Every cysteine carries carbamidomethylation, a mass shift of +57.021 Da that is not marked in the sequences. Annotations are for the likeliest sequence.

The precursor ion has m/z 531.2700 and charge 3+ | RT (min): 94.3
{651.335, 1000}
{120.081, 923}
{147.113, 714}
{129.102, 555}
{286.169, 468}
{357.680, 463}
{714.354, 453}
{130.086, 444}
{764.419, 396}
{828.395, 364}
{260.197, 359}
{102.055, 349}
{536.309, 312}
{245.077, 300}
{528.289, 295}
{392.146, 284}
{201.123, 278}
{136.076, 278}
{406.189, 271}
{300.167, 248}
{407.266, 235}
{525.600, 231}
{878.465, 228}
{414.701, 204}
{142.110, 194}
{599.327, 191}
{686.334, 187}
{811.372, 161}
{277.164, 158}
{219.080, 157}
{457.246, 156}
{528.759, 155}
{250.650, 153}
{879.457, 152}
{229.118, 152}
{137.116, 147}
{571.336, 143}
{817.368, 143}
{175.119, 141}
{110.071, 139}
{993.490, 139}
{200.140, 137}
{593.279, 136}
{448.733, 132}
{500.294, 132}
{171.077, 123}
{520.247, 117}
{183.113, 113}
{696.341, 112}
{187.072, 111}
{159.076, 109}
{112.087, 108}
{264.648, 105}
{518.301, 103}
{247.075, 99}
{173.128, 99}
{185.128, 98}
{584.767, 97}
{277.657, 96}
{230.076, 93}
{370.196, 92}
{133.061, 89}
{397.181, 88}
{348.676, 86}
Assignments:
y1: 147.113
y2: 260.197
y3: 407.266
y4: 536.309
y5: 651.335
y6: 764.419
y7: 878.465
y8: 993.490
b5: 528.289
b5(2+): 264.648
b6: 599.327
b6(2+): 300.167
b7: 714.354
b7(2+): 357.680
b8: 828.395
b8(2+): 414.701
b10(2+): 528.759
b11(2+): 593.279
y1-18: 129.102
y1-17: 130.086
y4-18: 518.301
b7-18: 696.341
b7-18(2+): 348.676
b8-17: 811.372
b8-17(2+): 406.189
b10-17(2+): 520.247
b11-17(2+): 584.767
a5: 500.294
p-17(3+): 525.600
internal GE-28: 159.076
internal GE: 187.072
internal LD-28: 201.123
internal LD: 229.118
internal DN: 230.076
internal DE: 245.077
internal DEF: 392.146
imm E: 102.055
imm R-17: 112.087
imm F: 120.081
Top candidate: RKGGEADNLDEFLK
Assignment confidence: 99%
Chemical formula: C68H110N20O24
Error: -7.5 ppm
Explained intensity: 74%
Bonds covered: 9 of 13
Protein match: Double-strand-break repair protein rad21 homolog (RAD21, O60216)
Neutral mass: 1590.788 Da

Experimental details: The biological source of the sample is Homo sapiens. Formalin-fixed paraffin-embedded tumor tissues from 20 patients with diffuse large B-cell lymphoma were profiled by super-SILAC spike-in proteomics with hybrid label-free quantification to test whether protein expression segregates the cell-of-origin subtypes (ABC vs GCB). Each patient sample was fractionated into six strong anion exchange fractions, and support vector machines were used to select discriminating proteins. Sample conditions: material: formalin-fixed paraffin-embedded tumor tissue; clinical group: diffuse large B-cell lymphoma; mixed: patient tumor and super-SILAC cell line standard; extract: tryptic peptides, strong anion exchange fractionation. Protein cleavage by trypsin. How were the ions fragmented? By HCD.